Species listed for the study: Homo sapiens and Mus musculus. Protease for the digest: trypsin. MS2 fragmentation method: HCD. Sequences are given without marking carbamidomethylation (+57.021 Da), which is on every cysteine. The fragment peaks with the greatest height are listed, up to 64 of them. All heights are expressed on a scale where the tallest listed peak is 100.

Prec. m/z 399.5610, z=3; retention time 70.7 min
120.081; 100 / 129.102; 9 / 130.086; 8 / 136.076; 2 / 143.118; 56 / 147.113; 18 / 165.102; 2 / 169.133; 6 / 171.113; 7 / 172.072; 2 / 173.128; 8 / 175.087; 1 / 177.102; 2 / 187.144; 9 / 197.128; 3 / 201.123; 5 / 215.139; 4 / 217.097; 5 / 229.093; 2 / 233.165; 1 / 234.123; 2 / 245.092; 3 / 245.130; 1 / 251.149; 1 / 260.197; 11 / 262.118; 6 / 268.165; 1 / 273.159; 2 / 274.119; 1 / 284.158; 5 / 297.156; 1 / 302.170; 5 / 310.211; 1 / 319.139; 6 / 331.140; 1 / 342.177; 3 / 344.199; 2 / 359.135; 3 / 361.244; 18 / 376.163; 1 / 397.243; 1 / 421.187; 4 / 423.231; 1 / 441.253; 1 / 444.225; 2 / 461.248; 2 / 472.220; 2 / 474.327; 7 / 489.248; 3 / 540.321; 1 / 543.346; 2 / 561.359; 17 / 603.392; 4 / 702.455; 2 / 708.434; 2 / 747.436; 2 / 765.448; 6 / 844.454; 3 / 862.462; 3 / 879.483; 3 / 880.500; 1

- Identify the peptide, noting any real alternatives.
    GIFNGFSITLK - 0.99

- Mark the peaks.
  147.113 is y_1, 260.197 is y_2, 361.244 is y_3, 474.327 is y_4, 561.359 is y_5, 708.434 is y_6, 765.448 is y_7, 171.113 is b_2, 489.248 is b_5, 129.102 is y_1-H2O, 130.086 is y_1-NH3, 543.346 is y_5-H2O, 747.436 is y_7-H2O, 862.462 is y_8-NH3, 472.220 is b_5-NH3, 143.118 is a_2, 461.248 is a_5, 172.072 is internal NG, 173.128 is internal SI-CO, 187.144 is internal IT-CO, 197.128 is internal IT-H2O, 201.123 is internal SI, 215.139 is internal IT, 234.123 is internal FN-CO, 262.118 is internal FN, 284.158 is internal SIT-H2O, 302.170 is internal SIT, 319.139 is internal FNG, 120.081 is imm(F)